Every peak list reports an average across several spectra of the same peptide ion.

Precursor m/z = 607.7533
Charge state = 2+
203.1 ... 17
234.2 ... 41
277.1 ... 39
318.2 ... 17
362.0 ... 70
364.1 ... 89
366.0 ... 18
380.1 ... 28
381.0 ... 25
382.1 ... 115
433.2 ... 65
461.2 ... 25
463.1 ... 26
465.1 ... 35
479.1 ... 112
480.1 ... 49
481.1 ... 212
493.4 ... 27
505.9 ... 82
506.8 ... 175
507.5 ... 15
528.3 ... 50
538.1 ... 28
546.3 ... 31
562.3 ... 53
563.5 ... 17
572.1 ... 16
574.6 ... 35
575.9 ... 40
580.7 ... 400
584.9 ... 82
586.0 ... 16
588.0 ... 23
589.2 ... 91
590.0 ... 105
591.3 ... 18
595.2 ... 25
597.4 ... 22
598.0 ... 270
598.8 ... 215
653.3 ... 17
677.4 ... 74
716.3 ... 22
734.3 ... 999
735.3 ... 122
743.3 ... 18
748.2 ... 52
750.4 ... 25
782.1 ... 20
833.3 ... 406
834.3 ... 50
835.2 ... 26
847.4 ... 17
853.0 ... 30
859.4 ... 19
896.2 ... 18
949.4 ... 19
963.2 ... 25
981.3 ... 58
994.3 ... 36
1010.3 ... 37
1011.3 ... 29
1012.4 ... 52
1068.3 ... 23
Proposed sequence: DCYVGDEAQSK
ID confidence: 0.99
Modifications: none
Chemical formula: C49H75N13O21S
Theoretical neutral mass: 1213.4921 Da
Identified fragments:
y2	234.2
y4	433.2
y5	562.3
y6	677.4
y7	734.3
y8	833.3
b3	382.1
b4	481.1
b5	538.1
b9	981.3
b10	1068.3
y7-H2O	716.3
b3-H2O	364.1
b4-H2O	463.1
y7 M+1	735.3
y8 M+1	834.3

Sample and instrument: Sample species: Rattus norvegicus. For these spectra the fragmentation method was CID. MS2 resolution: low (0.5 m/z tolerance).